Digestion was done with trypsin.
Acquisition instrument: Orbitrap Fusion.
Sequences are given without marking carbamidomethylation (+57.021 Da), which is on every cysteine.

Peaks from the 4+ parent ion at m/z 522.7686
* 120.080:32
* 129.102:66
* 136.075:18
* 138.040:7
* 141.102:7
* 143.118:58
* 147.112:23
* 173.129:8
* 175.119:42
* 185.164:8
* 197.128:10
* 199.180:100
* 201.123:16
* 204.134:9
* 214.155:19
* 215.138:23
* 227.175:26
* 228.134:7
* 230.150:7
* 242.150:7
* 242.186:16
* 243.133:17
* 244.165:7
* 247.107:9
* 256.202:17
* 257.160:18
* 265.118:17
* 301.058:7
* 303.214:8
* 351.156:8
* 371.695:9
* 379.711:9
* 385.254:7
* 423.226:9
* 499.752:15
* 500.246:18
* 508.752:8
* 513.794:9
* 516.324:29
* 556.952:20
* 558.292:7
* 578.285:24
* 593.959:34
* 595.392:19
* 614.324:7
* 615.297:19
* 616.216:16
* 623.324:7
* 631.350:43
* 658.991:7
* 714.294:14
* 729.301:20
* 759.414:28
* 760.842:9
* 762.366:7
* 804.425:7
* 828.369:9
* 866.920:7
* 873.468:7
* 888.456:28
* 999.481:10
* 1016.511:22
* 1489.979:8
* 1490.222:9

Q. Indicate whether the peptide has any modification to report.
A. Yes: oxidation on M7.

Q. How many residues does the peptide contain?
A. Peptide length = 17 residues.

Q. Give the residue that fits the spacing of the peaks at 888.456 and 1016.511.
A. Subtraction gives 128.055, which matches the residue mass of glutamine (Q) (128.059).

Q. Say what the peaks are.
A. 175.12 -> y1, 303.21 -> y2, 516.32 -> y4, 631.35 -> y5, 759.41 -> y6, 888.46 -> y7, 1016.51 -> y8, 558.29 -> y9^2+, 866.92 -> y14^2+, 578.29 -> y14^3+, 658.99 -> y16^3+, 227.18 -> b2, 385.25 -> y3-NH3, 614.32 -> y5-NH3, 371.70 -> y6-NH3^2+, 999.48 -> y8-NH3, 499.75 -> y8-H2O^2+, 500.25 -> y8-NH3^2+, 199.18 -> a2, 215.14 -> int(LE-CO), 228.13 -> int(VQ), 243.13 -> int(LE), 136.08 -> imm. Y

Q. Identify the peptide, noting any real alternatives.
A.
1) LLEYGHM(+15.99)LVQEQDNVKR	95%

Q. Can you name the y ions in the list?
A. y1, y2, y4, y5, y6, y7, y8, y9, y14 and y16.

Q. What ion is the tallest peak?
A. At m/z 199.180 the ion is a2, which denotes the first 2 residues (LL), charge 1+, minus CO.

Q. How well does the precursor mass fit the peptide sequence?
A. From the calculated m/z, 522.7690, an error of -0.8 ppm follows.

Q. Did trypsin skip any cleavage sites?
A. Yes, 1: after K16.